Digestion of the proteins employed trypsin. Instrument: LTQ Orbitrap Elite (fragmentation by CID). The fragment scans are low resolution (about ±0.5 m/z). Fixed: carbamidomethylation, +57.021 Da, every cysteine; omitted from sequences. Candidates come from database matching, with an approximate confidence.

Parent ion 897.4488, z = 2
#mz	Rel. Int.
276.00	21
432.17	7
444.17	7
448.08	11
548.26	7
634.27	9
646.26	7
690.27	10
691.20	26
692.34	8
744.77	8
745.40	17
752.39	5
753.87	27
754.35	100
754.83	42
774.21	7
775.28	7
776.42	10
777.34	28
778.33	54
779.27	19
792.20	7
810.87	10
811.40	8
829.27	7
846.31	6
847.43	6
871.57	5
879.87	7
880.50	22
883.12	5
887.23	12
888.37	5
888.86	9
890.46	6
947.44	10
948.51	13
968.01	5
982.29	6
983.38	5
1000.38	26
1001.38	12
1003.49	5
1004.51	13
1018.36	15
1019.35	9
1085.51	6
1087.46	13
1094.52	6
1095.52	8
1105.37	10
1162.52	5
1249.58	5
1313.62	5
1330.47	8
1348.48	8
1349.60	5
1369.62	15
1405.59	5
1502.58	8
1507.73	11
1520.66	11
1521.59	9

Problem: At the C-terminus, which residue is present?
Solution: Arginine, symbol R.

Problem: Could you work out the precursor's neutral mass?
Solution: It is 1792.883 Da, since (m/z − 1.00728) × 2 gives that value.

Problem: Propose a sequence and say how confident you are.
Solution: SSIPEDAFTAETLGTVR
Conf.: 98%

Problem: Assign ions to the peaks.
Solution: 432.17 -> y4 | 646.26 -> y6 | 754.35 -> y14^2 | 775.28 -> y7 | 846.31 -> y8 | 847.43 -> b8 | 947.44 -> y9 | 948.51 -> b9 | 1094.52 -> y10 | 1249.58 -> b12 | 1502.58 -> b15-H2O | 1520.66 -> b15 | 1521.59 -> b15 isotope

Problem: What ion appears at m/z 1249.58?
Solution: Peak m/z 1249.58 -> b12: the first 12 residues (SSIPEDAFTAET), charge 1+.